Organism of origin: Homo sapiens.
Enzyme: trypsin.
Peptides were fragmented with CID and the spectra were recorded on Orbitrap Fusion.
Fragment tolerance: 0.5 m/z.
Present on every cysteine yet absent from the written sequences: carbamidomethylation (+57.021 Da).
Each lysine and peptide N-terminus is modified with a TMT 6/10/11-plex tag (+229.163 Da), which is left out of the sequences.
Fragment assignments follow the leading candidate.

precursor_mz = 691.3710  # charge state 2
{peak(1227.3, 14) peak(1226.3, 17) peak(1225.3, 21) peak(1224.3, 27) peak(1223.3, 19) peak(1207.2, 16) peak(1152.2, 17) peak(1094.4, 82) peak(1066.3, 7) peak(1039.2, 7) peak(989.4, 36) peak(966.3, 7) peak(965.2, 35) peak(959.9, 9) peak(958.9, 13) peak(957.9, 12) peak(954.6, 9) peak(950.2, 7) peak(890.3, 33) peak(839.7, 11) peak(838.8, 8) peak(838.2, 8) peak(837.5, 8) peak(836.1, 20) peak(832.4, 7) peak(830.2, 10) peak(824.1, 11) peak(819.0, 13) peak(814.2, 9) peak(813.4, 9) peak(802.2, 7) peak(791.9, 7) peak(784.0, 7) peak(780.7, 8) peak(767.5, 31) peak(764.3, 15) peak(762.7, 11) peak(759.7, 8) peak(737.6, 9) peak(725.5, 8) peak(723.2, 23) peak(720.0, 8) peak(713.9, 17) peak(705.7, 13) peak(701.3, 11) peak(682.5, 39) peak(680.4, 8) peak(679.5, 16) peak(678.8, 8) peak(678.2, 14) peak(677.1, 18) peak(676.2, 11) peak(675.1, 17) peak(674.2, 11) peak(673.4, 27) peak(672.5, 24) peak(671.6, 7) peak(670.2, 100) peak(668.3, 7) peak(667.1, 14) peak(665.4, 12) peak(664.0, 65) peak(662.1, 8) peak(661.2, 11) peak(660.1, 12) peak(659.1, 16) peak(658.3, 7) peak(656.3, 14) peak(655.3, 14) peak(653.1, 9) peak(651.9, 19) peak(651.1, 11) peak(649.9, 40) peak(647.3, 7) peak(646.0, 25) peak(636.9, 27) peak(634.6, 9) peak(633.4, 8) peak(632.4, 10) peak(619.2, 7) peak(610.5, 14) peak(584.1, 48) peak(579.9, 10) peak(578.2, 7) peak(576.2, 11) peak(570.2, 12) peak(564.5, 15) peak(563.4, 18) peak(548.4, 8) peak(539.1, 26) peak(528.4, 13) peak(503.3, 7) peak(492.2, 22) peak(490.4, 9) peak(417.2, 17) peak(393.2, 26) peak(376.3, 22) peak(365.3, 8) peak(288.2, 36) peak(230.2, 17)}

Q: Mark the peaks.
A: 288.2 -> y2 +LR, 417.2 -> y3 +E, 659.1 -> y5 +LE, 890.3 -> y7 +AC, 989.4 -> y8 +V, 393.2 -> b1 +Y, 492.2 -> b2 +V, 563.4 -> b3 +A, 723.2 -> b4 +C, 965.2 -> b6 +LE, 1094.4 -> b7 +E, 802.2 -> y6-NH3, 365.3 -> a1, 682.5 -> precursor-H2O(2+), 966.3 -> b6 M+1

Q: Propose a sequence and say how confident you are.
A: YVACLEELR, probability 99%

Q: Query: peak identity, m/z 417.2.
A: mz=417.2; ion=y3; description=the last 3 residues (ELR), charge 1+